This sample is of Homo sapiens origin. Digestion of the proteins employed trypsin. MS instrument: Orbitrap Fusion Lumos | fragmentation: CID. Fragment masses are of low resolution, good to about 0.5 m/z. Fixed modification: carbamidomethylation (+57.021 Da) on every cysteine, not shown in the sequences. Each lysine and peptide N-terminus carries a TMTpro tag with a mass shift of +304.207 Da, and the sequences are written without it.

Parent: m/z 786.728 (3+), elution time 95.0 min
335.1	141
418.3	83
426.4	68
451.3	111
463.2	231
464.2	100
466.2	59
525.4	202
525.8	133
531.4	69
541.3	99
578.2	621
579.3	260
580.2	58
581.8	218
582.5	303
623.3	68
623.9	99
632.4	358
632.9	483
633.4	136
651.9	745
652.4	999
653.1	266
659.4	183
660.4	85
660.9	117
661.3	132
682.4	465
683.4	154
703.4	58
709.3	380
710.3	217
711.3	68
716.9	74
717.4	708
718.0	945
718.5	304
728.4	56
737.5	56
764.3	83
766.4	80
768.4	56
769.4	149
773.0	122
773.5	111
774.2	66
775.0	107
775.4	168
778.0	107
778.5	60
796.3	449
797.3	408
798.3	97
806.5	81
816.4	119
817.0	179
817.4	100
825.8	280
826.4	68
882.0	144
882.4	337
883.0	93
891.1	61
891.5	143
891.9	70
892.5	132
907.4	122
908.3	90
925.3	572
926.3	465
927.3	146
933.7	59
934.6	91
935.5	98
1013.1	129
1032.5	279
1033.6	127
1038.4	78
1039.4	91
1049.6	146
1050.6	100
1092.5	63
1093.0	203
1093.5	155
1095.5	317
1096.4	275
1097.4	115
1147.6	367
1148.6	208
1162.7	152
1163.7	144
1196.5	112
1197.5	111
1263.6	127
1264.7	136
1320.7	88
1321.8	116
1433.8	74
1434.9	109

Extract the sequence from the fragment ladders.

At charge 3+, a precursor m/z of 786.728 gives a neutral mass of 2357.162 Da.

Here is the y series, read from the C-terminus and starting from water plus a proton (19.018):
y2 335.1: +316.1 = a mass that would fit C(+57.02) + R
y3 463.2: +128.1 = Q
y4 578.2: +115.0 = D
y5 709.3: +131.1 = M
y6 796.3: +87.0 = S
y7 925.3: +129.0 = E
y8 1038.4: +113.1 = L/I
y9 1095.5: +57.1 = G
y10 1196.5: +101.0 = T
From the end of the y ladder to the whole peptide (MH+): 1161.7 = unidentified residues

Reading from the N-terminal end, the b series starts at a proton (1.007):
b1 418.3: +417.3 = L/I with the terminal +304.21
b2 531.4: +113.1 = L/I
b3 659.4: +128.0 = Q
b4 806.5: +147.1 = F
b5 934.6: +128.1 = Q
b6 1049.6: +115.0 = D
b7 1162.7: +113.1 = L/I
b8 1263.6: +100.9 = T
b9 1320.7: +57.1 = G
b10 1433.8: +113.1 = L/I

Partial sequence: LLQFQDLTGLESMDQ[316.1]. I and L are not distinguished.

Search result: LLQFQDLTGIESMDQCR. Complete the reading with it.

316.1 = C[+57.0215]R (calculated 316.132)
Its calculated mass is 2357.168 Da, and the precursor gives 2357.162.

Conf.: firm, 99%
Annotated peaks: y2+ at 335.1 | b1+ at 418.3 | y3+ at 463.2 | y3+ M+1 at 464.2 | b2+ at 531.4 | y4+ at 578.2 | y4+ M+1 at 579.3 | b8-H2O++ at 623.3 | b8++ at 632.9 | b9-H2O++ at 651.9 | b3+ at 659.4 | b3+ M+1 at 660.4 | b9++ at 661.3 | y5+ at 709.3 | y5+ M+1 at 710.3 | b10++ at 717.4 | b11-H2O++ at 773.0 | y6+ at 796.3 | b4+ at 806.5 | b12-H2O++ at 816.4 | b13-H2O++ at 882.0 | b13++ at 891.1 | y7-H2O+ at 907.4 | y7+ at 925.3 | b5+ at 934.6 | b6-NH3+ at 1032.5 | b6-NH3+ M+1 at 1033.6 | y8+ at 1038.4 | b6+ at 1049.6 | b6+ M+1 at 1050.6 | b16++ at 1092.5 | y9+ at 1095.5 | y9+ M+1 at 1096.4 | b7+ at 1162.7 | y10+ at 1196.5 | b8+ at 1263.6 | b9+ at 1320.7 | b10+ at 1433.8